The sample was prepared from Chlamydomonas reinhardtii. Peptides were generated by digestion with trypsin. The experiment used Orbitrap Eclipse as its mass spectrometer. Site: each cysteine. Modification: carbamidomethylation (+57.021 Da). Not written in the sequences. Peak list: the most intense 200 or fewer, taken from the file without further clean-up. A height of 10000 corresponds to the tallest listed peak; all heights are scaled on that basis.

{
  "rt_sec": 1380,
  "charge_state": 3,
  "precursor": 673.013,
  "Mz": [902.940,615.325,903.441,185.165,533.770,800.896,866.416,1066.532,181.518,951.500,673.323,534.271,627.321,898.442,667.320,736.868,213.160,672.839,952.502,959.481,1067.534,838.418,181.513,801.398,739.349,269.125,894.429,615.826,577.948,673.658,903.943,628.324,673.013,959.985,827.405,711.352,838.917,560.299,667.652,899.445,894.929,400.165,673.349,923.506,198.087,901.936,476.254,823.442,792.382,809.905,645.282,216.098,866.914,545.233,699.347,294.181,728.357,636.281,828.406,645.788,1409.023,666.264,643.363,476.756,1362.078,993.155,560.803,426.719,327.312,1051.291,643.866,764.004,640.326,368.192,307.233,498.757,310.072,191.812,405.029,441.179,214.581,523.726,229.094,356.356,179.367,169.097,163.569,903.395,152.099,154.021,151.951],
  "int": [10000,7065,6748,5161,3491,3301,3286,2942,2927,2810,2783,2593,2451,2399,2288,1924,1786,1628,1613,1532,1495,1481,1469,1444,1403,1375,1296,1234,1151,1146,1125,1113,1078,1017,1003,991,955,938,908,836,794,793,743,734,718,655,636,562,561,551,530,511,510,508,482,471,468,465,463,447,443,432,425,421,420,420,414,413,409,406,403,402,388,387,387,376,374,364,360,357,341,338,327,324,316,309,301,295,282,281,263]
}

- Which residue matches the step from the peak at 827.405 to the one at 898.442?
  The gap is 71.037, which matches alanine (A), residue mass 71.037.

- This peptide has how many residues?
  It has 19 residues.

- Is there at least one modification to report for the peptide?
  No, none to report.

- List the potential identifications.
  {"VIEGRPGGGQPAAQNYQFK": 0.99}

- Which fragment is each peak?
  169.097 internal-PA, 185.165 a2, 213.160 b2, 269.125 internal-PGGG, 294.181 y2, 368.192 internal-QPAA, 476.254 b10++, 476.756 b10++ iso1, 533.770 y9++, 534.271 y9++ iso1, 560.299 b12++, 560.803 b12++ iso1, 673.013 p+++, 673.349 p+++ iso1, 699.347 y5, 809.905 y15++, 823.442 b9, 827.405 y6, 828.406 y6 iso1, 838.418 y16++, 838.917 y16++ iso1, 894.429 y17-NH3++, 894.929 y17-NH3++ iso1, 898.442 y7, 899.445 y7 iso1, 902.940 y17++, 903.441 y17++ iso1, 903.943 y17++ iso2, 923.506 a10, 951.500 b10, 952.502 b10 iso1, 959.481 y18++, 959.985 y18++ iso1, 1066.532 y9, 1067.534 y9 iso1

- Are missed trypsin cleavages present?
  It has none.

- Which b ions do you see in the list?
  b2, b9, b10 and b12.

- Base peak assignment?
  The annotation at m/z 902.940 is y17++, which stands for the last 17 residues (EGRPGGGQPAAQNYQFK), charge 2+.